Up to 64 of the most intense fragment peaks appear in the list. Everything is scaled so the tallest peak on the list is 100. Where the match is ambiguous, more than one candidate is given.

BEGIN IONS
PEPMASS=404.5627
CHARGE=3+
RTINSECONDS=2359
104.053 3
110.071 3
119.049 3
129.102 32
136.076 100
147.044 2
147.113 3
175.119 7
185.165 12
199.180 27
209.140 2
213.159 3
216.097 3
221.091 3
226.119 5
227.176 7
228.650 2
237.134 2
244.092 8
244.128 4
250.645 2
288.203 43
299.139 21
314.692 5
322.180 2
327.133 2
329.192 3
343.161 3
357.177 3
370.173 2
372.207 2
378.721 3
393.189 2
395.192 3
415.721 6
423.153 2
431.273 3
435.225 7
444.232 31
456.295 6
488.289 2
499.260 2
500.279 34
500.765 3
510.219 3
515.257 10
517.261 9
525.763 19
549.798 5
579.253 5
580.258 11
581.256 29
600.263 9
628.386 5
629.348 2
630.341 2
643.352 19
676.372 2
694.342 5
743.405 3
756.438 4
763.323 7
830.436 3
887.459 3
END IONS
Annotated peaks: 175.119 [y1]; 185.165 [a2]; 213.159 [b2]; 322.180 [y5++]; 378.721 [y6++]; 431.273 [y3]; 549.798 [y9++]; 643.352 [y5]; 756.438 [y6]
Suggested sequence: LVNELPDKQR (90%)
Modifications: none
Molecular formula: C52H90N16O17
Monoisotopic mass: 1210.6670 Da
Precursor error: -0.6 ppm
Neutral mass: 1210.666 Da

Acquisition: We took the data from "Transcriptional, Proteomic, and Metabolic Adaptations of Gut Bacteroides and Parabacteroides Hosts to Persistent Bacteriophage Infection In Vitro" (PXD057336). Enzymatic digestion was performed using trypsin. Spectra were acquired by HCD fragmentation; the instrument was Orbitrap Exploris 480.